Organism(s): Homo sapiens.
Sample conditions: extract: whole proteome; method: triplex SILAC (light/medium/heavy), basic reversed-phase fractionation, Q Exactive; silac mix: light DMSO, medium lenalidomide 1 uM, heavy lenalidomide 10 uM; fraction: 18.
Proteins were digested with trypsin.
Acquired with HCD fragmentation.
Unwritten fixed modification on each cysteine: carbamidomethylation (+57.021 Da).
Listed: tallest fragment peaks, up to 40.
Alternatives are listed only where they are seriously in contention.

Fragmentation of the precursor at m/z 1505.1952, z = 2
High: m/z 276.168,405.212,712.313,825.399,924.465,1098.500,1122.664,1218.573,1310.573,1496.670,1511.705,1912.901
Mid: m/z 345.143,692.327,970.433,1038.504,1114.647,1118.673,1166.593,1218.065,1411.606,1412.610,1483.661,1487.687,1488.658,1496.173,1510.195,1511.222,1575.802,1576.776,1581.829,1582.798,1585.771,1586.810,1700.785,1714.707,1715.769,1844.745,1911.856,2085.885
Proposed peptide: SQEMVHLVNKESSETPDQFMTADETR (0.99)
Monoisotopic mass: 3008.3492 Da
Protein's organism: Homo sapiens
Measured neutral mass: 3008.376 Da
Residues the ladder does not order: S1-E3, M4-V5, S12-E14, P16-D17, F19-M20, T21-D23, T25-R26
Annotated peaks:
276.168 → y2
345.143 → b3
405.212 → y3
692.327 → y6
712.313 → b6
825.399 → b7
924.465 → b8
970.433 → y8
1038.504 → b9
1098.500 → y9
1166.593 → b10
1218.065 → y21^2+
1218.573 → y21^2+ isotope
1310.573 → y11
1411.606 → y12
1412.610 → y12 isotope
1496.173 → parent-H2O^2+
1496.670 → parent-NH3^2+
1714.707 → y15
1911.856 → b17
2085.885 → y18